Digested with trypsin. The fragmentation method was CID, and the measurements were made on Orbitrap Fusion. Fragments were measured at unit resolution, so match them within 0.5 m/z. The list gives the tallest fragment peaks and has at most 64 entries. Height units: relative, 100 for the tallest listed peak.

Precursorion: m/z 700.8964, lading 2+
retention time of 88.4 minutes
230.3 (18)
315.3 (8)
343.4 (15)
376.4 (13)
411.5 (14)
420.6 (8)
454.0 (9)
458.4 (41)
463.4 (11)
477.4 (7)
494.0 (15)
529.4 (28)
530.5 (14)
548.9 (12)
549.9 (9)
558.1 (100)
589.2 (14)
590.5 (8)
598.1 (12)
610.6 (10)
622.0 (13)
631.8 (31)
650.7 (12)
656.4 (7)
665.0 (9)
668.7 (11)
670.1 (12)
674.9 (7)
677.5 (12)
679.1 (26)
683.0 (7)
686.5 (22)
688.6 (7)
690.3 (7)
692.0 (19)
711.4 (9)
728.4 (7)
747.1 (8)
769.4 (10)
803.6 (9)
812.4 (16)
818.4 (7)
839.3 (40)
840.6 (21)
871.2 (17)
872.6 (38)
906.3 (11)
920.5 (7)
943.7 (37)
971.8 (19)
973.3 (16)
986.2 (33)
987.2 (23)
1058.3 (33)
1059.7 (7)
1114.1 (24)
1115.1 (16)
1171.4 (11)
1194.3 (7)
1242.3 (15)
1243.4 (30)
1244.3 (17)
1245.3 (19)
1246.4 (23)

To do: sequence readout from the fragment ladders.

The precursor at m/z 700.8964 with charge 2+ has a neutral mass of 1399.778 Da.

y fragments, read from the C-terminus, starting with one water and one proton (19.018):
y1 376.4: +357.4 = K(+229.16)
y2 463.4: +87.0 = S
y3 610.6: +147.2 = F
y4 711.4: +100.8 = T
y5 812.4: +101.0 = T
y6 943.7: +131.3 = M
y7 1058.3: +114.6 = D
Delta mass, final y ion to intact peptide (MH+): 342.5 = L/I with the terminal +229.16

The b-ion series, read from the N-terminus, with a start of 1.007 (one proton):
b1 343.4: +342.4 = L/I with the terminal +229.16
b2 458.4: +115.0 = D
b3 589.2: +130.8 = M
b4 690.3: +101.1 = T

Sequence matched: [+229.1629]-IDMTTFSK[+229.1629] (theoretical mass 1399.779 Da). Caveat: nothing in these steps tells L from I.

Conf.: secure
Peak annotations:
376.4 → y1
463.4 → y2
610.6 → y3
711.4 → y4
812.4 → y5
943.7 → y6
1058.3 → y7
343.4 → b1
458.4 → b2
589.2 → b3
690.3 → b4
920.5 → b6-H2O
315.3 → a1
692.0 → precursor-H2O++